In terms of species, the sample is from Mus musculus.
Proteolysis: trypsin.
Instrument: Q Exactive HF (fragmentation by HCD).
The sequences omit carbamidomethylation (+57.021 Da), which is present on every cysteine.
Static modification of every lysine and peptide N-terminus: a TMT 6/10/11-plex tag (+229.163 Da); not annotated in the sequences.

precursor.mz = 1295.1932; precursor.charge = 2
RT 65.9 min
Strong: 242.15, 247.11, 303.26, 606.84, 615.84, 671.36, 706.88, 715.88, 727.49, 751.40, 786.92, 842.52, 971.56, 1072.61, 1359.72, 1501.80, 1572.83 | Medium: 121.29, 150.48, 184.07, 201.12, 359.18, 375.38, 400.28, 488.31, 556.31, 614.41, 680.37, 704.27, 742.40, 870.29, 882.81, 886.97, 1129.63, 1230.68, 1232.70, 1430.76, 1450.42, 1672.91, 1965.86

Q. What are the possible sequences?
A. AVLTIDETGTEAAAVTVLQMVPM (99%)

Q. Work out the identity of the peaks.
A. 247.11 [y2] | 400.28 [b2] | 614.41 [b4] | 727.49 [b5] | 842.52 [b6] | 971.56 [b7] | 1072.61 [b8] | 1129.63 [b9] | 1230.68 [b10] | 1359.72 [b11] | 1430.76 [b12] | 1501.80 [b13] | 1572.83 [b14] | 242.15 [internal AAV] | 359.18 [internal QMV]

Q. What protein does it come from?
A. Alpha-1-antitrypsin 1-1 (Serpina1a, P07758), residues 355 to 377.